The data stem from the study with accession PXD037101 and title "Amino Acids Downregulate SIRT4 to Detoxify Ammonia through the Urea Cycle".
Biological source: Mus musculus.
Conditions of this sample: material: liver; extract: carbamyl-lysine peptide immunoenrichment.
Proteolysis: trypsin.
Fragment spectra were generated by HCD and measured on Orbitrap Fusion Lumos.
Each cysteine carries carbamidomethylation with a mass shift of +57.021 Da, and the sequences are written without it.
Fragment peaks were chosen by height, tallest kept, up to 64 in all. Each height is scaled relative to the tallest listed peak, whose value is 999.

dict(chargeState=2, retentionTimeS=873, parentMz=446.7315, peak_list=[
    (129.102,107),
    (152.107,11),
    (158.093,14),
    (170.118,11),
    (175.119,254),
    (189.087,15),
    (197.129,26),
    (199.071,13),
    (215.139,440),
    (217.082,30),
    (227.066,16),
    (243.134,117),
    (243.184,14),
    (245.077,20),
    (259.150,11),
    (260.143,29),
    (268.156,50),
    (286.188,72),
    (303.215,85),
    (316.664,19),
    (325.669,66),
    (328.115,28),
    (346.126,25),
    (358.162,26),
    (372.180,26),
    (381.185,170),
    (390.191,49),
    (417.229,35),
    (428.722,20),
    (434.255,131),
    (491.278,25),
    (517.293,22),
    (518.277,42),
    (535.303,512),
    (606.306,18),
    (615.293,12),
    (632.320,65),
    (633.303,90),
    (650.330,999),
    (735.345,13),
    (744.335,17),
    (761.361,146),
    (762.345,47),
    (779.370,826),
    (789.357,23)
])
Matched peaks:
| m/z | ion |
|---|---|
| 175.119 | y1 +R |
| 303.215 | y2 +K |
| 434.255 | y3 +M |
| 535.303 | y4 +T |
| 268.156 | y4++ |
| 650.330 | y5 +D |
| 325.669 | y5++ |
| 779.370 | y6 +E |
| 390.191 | y6++ |
| 243.134 | b2 +LE |
| 358.162 | b3 +D |
| 158.093 | y1-NH3 |
| 286.188 | y2-NH3 |
| 417.229 | y3-NH3 |
| 517.293 | y4-H2O |
| 518.277 | y4-NH3 |
| 259.150 | y4-H2O++ |
| 632.320 | y5-H2O |
| 633.303 | y5-NH3 |
| 316.664 | y5-H2O++ |
| 761.361 | y6-H2O |
| 762.345 | y6-NH3 |
| 381.185 | y6-H2O++ |
| 215.139 | a2 |
| 189.087 | int(DT-CO) |
| 199.071 | int(DT-H2O) |
| 217.082 | int(DT) |
| 227.066 | int(ED-H2O) |
| 245.077 | int(ED) |
| 260.143 | int(MK) |
| 328.115 | int(EDT-H2O) |
| 346.126 | int(EDT) |
Leading candidate: LEDTMKR
Reliability: firm
Modified residues: none
Molecular formula: C36H65N11O13S
Precursor error: +0.1 ppm
Matched intensity: 93%
Backbone bonds with an ion: 6 of 6
Protein: Carnitine O-palmitoyltransferase 2, mitochondrial (Cpt2, P52825)
Observed mass: 891.448 Da